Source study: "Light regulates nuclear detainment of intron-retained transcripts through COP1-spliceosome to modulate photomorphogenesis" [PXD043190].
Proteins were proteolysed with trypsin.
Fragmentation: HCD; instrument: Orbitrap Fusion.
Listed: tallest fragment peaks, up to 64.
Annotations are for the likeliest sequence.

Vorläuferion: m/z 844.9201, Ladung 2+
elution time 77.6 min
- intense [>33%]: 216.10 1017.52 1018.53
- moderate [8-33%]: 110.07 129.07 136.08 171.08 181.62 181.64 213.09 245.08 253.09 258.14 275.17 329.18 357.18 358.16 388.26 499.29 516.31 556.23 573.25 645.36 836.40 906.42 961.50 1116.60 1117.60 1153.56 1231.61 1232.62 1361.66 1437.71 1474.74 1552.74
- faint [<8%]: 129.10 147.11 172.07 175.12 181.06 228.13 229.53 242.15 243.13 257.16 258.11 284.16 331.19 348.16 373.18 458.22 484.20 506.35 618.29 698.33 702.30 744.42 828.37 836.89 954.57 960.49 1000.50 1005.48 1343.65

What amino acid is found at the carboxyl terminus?
K, that is, lysine.

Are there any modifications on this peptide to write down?
None.

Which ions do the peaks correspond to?
y1 +K 147.11, y2 +Q 275.17, y3 +I 388.26, y4 +Q 516.31, y5 +E 645.36, y6 +V 744.42, y8 +SE 960.49, y9 +G 1017.52, y10 +V 1116.60, y11 +D 1231.61, b2 +TN 216.10, b3 +L 329.18, b4 +E 458.22, b5 +D 573.25, y1-H2O 129.10, y2-H2O 257.16, y2-NH3 258.14, y4-NH3 499.29, y9-NH3 1000.50, y12-NH3 1343.65, b5-NH3 556.23, prec-NH3++ 836.40, int(NL) 228.13, int(QI) 242.15, int(LE) 243.13, int(ED) 245.08, int(NLE) 357.18, int(LED) 358.16, y9 M+1 1018.53

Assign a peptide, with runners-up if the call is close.
TNLEDVGSEVEQIQK
How sure: very high

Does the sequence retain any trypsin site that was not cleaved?
There are none.